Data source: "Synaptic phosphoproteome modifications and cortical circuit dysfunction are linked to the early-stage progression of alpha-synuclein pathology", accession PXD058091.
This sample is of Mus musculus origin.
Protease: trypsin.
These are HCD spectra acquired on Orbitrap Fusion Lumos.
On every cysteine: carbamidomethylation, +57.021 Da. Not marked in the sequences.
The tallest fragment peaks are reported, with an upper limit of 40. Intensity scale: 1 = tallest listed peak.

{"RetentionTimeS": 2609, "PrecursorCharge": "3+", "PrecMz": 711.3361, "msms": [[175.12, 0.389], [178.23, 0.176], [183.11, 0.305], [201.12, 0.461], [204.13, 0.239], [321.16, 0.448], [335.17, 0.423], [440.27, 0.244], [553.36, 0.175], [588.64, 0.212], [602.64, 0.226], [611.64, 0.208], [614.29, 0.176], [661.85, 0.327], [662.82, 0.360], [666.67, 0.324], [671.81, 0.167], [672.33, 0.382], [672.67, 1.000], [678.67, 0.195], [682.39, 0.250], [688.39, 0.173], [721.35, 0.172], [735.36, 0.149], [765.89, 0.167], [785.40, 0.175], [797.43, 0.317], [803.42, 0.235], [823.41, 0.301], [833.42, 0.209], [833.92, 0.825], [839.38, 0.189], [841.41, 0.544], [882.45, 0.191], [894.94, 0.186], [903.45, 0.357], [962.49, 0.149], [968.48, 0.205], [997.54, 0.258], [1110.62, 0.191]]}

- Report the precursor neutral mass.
  Multiplying (m/z − 1.00728) by 3 gives a neutral mass of 2130.986 Da.

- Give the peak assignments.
  201.12 = a2, 903.45 = y15-H3PO4^2, 797.43 = y6, 997.54 = y8, 440.27 = y3, 803.42 = y13^2, 678.67 = parent-H3PO4^3, 1110.62 = y9, 553.36 = y4, 688.39 = y11^2

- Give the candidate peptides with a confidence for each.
  EVS[+79.9663]MDDHKLSLDELHRK - confident

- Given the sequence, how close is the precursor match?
  Theoretical m/z 711.3329; mass error +4.5 ppm.

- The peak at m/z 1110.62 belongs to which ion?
  Assignment for m/z 1110.62: y9, i.e. the last 9 residues (LSLDELHRK), charge 1+.